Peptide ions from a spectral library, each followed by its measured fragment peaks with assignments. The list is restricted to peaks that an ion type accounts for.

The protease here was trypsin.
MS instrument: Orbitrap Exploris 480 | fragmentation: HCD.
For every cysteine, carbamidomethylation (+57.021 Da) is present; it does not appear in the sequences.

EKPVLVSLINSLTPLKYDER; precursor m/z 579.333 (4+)
136.076 10 immonium Y
169.133 12 internal PV-CO
173.128 24 internal SL-CO
175.119 18 y1
197.128 17 internal PV
201.123 17 internal SL
202.082 14 internal NS
240.134 13 b2-H2O
297.156 10 internal INS-H2O
304.161 70 y2
310.212 22 internal PVL
315.166 18 internal INS
409.281 12 internal PVLV
460.745 26 y7++
511.268 16 y8++
549.339 15 b5-H2O
567.349 18 b5
582.252 14 y4
611.326 18 y10++
659.839 15 y11-NH3++
668.347 42 y11++
710.346 14 y5
724.889 23 y12++
735.437 18 b7-H2O
753.449 16 b7
824.949 10 y14++
825.444 17 y14++ iso1
866.534 11 b8
920.483 100 y7
1021.531 35 y8
1221.647 10 y10
Assignment confidence: 0.99

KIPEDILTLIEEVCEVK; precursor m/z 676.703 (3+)
129.102 75 y1-H2O
130.086 15 y1-NH3
147.113 28 y1
187.144 14 internal LT-CO
197.129 15 internal LT-H2O
201.124 21 internal DI-CO
215.139 27 internal LT
229.118 14 internal DI
243.134 19 internal IE
246.182 17 y2
290.081 18 internal CE
342.130 22 internal PED
389.149 15 internal EVC
446.761 15 b8-H2O++
455.214 47 internal IPED
535.255 41 y4
568.297 35 internal PEDIL
583.307 14 b5
634.323 34 y5
669.343 15 internal PEDILT
696.391 31 b6
763.365 41 y6
809.477 19 b7
892.408 100 y7
892.514 49 b8-H2O
910.526 38 b8
1005.488 47 y8
1023.608 35 b9
Assignment confidence: 0.99

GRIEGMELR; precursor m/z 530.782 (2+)
112.087 12 immonium R-NH3
158.092 19 y1-NH3
175.119 71 y1
197.103 41 b2-NH3
214.130 15 b2
271.177 13 y2-NH3
288.203 97 y2
456.257 13 b4
493.758 12 y8-NH3++
605.308 41 y5
644.319 20 b6
734.350 40 y6
745.366 39 a7
773.361 100 b7
847.434 39 y7
858.449 13 a8
886.445 16 b8
Assignment confidence: 0.99